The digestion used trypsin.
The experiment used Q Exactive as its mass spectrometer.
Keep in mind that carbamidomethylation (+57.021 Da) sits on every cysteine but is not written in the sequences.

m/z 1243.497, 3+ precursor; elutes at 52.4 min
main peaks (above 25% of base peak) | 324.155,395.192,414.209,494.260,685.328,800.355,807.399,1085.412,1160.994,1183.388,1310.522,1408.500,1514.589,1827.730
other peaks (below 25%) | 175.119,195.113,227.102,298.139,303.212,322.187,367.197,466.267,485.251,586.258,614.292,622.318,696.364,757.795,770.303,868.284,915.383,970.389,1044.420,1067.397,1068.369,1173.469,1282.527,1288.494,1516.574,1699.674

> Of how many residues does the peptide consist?
The peptide has 35 residues.

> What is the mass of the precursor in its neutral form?
3727.469 Da, i.e. (m/z − 1.00728) × 3.

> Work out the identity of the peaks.
175.12: y_1 +R, 322.19: y_2 +F, 485.25: y_3 +Y, 614.29: y_4 +E, 685.33: y_5 +A, 800.36: y_6 +D, 915.38: y_7 +D, 1044.42: y_8 +E, 1173.47: y_9 +E, 1288.49: y_10 +D, 1514.59: y_12 +PE, 757.80: y_12(2+), 1699.67: y_14 +GQ, 1827.73: y_16 +GA, 1160.99: y_21(2+), 414.21: b_4, 586.26: b_6 +GD, 868.28: b_8 +S(+79.97)D, 1068.37: b_10 +AE, 1183.39: b_11 +D, 1408.50: b_14 +PGA, 770.30: b_8-98, 970.39: b_10-98, 1085.41: b_11-98, 1310.52: b_14-98, 195.11: internal PP, 227.10: internal PE, 298.14: internal PEA, 324.16: internal PPE, 395.19: internal APPE, 494.26: internal PPEAV

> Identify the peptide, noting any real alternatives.
1. ARADGDS(+79.97)DAEDPGAPPEAVGAGQPEDEEDDAEYFR, 99%